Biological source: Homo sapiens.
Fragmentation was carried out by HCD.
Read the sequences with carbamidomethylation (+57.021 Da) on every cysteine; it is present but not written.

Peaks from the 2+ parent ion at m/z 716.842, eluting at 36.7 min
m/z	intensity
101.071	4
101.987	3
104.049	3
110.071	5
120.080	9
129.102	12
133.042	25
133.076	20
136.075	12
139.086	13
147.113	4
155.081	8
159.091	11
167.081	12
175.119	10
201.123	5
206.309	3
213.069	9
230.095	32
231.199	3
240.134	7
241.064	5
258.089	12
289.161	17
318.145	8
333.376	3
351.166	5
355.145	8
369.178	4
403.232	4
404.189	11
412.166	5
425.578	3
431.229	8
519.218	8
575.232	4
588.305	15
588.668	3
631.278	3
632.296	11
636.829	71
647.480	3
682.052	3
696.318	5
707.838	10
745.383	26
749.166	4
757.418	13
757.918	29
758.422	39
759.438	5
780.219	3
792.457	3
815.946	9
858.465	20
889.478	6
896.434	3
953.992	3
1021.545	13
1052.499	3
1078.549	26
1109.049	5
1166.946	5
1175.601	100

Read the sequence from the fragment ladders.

For precursor m/z 716.842 and charge 2+: neutral mass 1431.669 Da.

y ladder, starting at 19.018 for water plus a proton, read from the C-terminus:
y1 175.119: +156.101 = R
y2 289.161: +114.042 = N
y3 404.189: +115.028 = D
y4 519.218: +115.029 = D
y5 632.296: +113.078 = L/I
y6 745.383: +113.087 = L/I
y7 858.465: +113.082 = L/I
y8 1021.545: +163.080 = Y
y9 1078.549: +57.004 = G
y10 1175.601: +97.052 = P
From: last y ion; to: whole peptide (MH+); difference: 257.08 = a gap consistent with C(+57.02) + P

b series | from N-terminus | start H+ (1.007):
b2 258.089: +257.082 = a gap consistent with C(+57.02) + P, or E + Q
b3 355.145: +97.056 = P
b4 412.166: +57.021 = G
b5 575.232: +163.066 = Y

Together the steps give <gap 257.082>PGYLLLDDNR, with each open stretch written as its mass. Any L could be I.

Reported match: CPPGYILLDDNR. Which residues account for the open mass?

257.082: C[Carbamidomethyl]P, 257.083 by calculation
Calculated mass 1431.682 Da; observed 1431.669 Da.

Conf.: secure
Peaks accounted for: 133.042 -> a1+ | 136.075 -> immonium Y | 155.081 -> PG internal | 175.119 -> y1+ | 230.095 -> a2+ | 258.089 -> b2+ | 289.161 -> y2+ | 318.145 -> PGY internal | 355.145 -> b3+ | 404.189 -> y3+ | 412.166 -> b4+ | 431.229 -> PGYI internal | 519.218 -> y4+ | 575.232 -> b5+ | 588.305 -> y10++ | 632.296 -> y5+ | 636.829 -> y11++ | 707.838 -> precursor-H2O++ | 745.383 -> y6+ | 858.465 -> y7+ | 1021.545 -> y8+ | 1078.549 -> y9+ | 1175.601 -> y10+